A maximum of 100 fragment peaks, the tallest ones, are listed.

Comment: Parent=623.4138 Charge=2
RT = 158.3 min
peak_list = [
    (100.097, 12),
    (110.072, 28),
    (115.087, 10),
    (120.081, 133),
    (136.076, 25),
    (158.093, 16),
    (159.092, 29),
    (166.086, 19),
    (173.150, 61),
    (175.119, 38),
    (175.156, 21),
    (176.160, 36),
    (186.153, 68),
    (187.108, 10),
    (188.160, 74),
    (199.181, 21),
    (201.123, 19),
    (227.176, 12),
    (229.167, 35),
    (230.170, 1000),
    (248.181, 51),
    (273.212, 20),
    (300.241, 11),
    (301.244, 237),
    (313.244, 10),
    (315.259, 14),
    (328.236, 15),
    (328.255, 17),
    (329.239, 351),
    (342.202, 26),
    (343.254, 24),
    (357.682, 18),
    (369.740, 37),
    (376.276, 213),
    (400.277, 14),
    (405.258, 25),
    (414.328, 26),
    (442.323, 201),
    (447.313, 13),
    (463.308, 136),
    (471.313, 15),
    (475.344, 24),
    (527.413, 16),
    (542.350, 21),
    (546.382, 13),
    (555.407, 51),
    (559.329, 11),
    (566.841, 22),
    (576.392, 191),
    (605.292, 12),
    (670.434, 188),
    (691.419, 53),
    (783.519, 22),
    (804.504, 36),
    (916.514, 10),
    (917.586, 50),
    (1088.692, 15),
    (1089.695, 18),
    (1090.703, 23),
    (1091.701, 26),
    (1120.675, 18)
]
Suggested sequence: [TMT6plex]-VLIDISK[TMT6plex]
Confidence in the match: near certain, 99%
Other contenders: nothing close
Modified residues: a TMT 6/10/11-plex tag on the N-terminus and a TMT 6/10/11-plex tag on K7
Molecular formula: C52[13C]8H106N10[15N]2O15
Monoisotopic mass: 1244.8110 Da
Error: +1.7 ppm
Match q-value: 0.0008
Order not shown by the fragments: none
Explained peaks: {"int LI-CO": 199.181, "int IS": 201.123, "int LI": 227.176, "tag ion": 230.170, "a1+": 301.244, "b1+": 329.239, "int LID": 342.202, "y1+": 376.276, "a2+": 414.328, "b2+": 442.323, "y2+": 463.308, "a3+": 527.413, "b3+": 555.407, "y3+": 576.392, "b4+": 670.434, "y4+": 691.419, "b5+": 783.519, "y5+": 804.504, "y6+": 917.586}

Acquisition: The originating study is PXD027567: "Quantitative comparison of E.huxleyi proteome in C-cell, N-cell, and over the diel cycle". Taxonomy: Emiliania huxleyi. Cells sonicated in SDS buffer, FASP/on-filter tryptic digest, TMT labelling, C18 desalting; nanoLC (EASY-nLC 1000, C18, 4 h gradient) on Q Exactive HF. The digestion used trypsin. Spectra were acquired by HCD fragmentation; the instrument was Q Exactive HF.